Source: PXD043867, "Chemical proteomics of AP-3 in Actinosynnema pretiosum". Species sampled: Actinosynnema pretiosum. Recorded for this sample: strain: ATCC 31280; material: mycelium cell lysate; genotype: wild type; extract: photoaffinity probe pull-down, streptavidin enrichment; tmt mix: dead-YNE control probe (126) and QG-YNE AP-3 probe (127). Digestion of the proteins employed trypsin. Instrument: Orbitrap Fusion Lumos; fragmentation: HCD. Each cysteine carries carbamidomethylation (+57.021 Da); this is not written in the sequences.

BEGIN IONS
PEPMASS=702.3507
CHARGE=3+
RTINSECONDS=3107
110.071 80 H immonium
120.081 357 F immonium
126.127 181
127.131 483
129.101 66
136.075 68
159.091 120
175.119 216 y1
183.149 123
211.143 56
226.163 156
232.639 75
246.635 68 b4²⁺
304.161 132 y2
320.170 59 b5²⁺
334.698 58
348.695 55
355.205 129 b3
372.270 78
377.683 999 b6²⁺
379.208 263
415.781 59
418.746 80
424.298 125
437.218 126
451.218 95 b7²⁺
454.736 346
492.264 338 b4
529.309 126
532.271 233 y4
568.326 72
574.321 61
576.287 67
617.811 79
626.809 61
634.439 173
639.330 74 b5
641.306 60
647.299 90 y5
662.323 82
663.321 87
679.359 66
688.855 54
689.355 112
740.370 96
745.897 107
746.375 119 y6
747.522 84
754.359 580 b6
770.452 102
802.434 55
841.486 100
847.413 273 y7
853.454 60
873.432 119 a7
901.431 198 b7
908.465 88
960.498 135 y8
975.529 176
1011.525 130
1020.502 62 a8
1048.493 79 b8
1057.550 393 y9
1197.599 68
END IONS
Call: PKEHFDFFPLTVDVEER
ID confidence: secure, 99%
Runners-up: n/a
Formula: C98H141N23O29; Monoisotopic mass: 2104.0266 Da; Error: +1.8 ppm; Bond coverage: 13 of 16; Taxon: Actinosynnema pretiosum